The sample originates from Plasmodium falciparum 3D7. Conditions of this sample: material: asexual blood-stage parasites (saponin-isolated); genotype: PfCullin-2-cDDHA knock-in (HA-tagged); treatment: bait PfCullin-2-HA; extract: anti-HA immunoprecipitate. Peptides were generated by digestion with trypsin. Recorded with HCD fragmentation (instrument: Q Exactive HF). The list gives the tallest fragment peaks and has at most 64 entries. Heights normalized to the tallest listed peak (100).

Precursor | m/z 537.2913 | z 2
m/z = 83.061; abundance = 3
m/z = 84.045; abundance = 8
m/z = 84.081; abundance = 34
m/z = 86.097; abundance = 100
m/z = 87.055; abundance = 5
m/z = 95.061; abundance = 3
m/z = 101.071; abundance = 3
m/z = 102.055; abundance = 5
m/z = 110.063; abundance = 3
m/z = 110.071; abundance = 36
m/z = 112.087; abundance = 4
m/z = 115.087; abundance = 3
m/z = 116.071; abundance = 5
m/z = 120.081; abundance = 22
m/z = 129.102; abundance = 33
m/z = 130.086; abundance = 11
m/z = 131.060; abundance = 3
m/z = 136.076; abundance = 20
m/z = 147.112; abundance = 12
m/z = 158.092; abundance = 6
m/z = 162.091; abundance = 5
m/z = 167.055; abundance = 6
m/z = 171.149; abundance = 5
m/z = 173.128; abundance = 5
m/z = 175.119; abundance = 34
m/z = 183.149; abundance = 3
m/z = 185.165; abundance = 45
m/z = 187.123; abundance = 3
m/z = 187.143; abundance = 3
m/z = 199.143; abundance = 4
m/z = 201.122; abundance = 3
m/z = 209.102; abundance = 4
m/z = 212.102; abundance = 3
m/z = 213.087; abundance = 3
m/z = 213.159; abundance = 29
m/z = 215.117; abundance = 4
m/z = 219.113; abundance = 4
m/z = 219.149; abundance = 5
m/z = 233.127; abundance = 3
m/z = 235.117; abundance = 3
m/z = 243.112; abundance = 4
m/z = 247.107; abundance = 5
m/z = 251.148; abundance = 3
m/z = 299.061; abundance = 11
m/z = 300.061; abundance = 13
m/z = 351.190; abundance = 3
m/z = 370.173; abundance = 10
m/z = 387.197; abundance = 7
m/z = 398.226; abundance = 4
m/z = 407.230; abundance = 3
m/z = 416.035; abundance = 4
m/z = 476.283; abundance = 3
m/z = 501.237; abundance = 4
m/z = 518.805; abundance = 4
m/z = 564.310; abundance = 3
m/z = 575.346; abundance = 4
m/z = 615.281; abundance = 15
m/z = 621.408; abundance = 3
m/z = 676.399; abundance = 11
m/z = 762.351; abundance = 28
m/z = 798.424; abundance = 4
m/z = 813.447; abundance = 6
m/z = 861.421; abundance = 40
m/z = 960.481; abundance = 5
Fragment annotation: L/I immonium 86.097 | N immonium 87.055 | R-NH3 immonium 112.087 | F immonium 120.081 | y1-NH3 158.092 | VV-CO internal 171.149 | y1 175.119 | a2 185.165 | VV internal 199.143 | NP internal 212.102 | PD internal 213.087 | b2 213.159 | y3-NH3 370.173 | y3 387.197 | y4 501.237 | y5 615.281 | y6 762.351 | y7 861.421 | y8 960.481
Rank 1: IVVFNNPDR (0.99)
Modified residues: none; Elemental formula: C48H76N14O14; Monoisotopic mass: 1072.5665 Da; Mass error: +1.4 ppm; Matched intensity: 54%; Bonds covered: 7 of 8; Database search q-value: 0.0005; Protein: Multidrug resistance protein 1 (PF3D7_0523000, Q7K6A5); Position in protein: 1381-1389; Species: Plasmodium falciparum; Observed mass: 1072.568 Da; Order not fixed by the main ion series: P7-D8